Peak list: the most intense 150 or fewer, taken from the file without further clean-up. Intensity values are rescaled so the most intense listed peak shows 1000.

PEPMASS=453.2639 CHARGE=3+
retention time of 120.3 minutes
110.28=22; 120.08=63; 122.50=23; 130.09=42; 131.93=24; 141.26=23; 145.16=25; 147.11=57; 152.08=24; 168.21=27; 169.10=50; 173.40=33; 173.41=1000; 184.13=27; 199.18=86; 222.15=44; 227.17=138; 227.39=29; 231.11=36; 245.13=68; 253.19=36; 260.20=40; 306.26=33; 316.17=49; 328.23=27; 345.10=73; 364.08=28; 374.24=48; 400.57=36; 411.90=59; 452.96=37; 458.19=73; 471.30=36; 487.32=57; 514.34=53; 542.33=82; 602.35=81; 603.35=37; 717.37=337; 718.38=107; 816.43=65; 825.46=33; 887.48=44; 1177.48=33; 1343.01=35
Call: LLFPAVDDNLLK
Probability: 0.99
Modifications: none
Theoretical neutral mass: 1356.7653 Da
Bond coverage: 9 of 11
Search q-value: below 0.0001
Taxon: Homo sapiens
Neutral mass: 1356.770 Da
Assignments: 147.11 [y1], 260.20 [y2], 487.32 [y4], 602.35 [y5], 717.37 [y6], 816.43 [y7], 887.48 [y8], 227.17 [b2], 374.24 [b3], 471.30 [b4], 542.33 [b5], 130.09 [y1-NH3], 199.18 [a2], 514.34 [a5], 316.17 [internal-FPA], 345.10 [internal-DDN], 458.19 [internal-DDNL], 120.08 [imm(F)], 603.35 [y5 13C], 718.38 [y6 13C]

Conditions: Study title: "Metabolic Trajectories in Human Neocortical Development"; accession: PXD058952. The biological material was derived from Homo sapiens. Protein digestion was performed with trypsin. These are HCD spectra acquired on Orbitrap Fusion.